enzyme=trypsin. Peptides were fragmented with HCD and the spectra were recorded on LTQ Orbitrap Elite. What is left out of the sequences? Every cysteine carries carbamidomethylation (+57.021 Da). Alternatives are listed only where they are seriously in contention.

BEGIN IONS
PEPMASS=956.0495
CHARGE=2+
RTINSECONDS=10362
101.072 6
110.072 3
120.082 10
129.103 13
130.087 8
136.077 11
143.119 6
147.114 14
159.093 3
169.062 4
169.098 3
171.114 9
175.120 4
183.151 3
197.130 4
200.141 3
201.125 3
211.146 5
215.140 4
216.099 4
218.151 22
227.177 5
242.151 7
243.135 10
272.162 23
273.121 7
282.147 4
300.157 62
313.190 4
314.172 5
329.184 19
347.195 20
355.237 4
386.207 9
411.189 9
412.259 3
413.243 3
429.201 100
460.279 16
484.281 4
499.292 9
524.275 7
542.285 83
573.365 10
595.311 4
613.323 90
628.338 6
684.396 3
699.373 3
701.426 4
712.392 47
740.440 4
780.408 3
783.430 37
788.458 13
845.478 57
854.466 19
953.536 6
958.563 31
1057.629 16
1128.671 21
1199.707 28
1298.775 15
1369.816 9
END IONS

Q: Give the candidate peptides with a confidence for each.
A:
1. (ac)-SGLELAVAAVLGSQLLEAK, probability 99%

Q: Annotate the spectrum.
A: 101.072 -> imm Q; 129.103 -> y1-18; 130.087 -> y1-17; 143.119 -> int GL-28; 147.114 -> y1; 169.062 -> b2-18; 171.114 -> int GL; 200.141 -> y2-18; 201.125 -> y2-17; 215.140 -> int LE-28; 216.099 -> int SQ; 218.151 -> y2; 227.177 -> int LL; 242.151 -> int QL; 243.135 -> int LE; 272.162 -> a3; 273.121 -> int GSQ; 282.147 -> b3-18; 300.157 -> b3; 313.190 -> int AVAA; 314.172 -> int ELA; 329.184 -> y3-18; 347.195 -> y3; 355.237 -> int QLL; 386.207 -> int LGSQ; 411.189 -> b4-18; 413.243 -> int GLEL; 429.201 -> b4; 460.279 -> y4; 484.281 -> int QLLE; 524.275 -> b5-18; 542.285 -> b5; 573.365 -> y5; 595.311 -> b6-18; 613.323 -> b6; 684.396 -> y6-17; 701.426 -> y6; 712.392 -> b7; 783.430 -> b8; 788.458 -> y7; 845.478 -> y8; 854.466 -> b9; 953.536 -> b10; 958.563 -> y9; 1057.629 -> y10; 1128.671 -> y11; 1199.707 -> y12; 1298.775 -> y13; 1369.816 -> y14

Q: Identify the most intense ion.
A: m/z 429.201 corresponds to b4, i.e. the first 4 residues (SGLE), charge 1+.

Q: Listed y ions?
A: y1, y2, y3, y4, y5, y6, y7, y8, y9, y10, y11, y12, y13 and y14.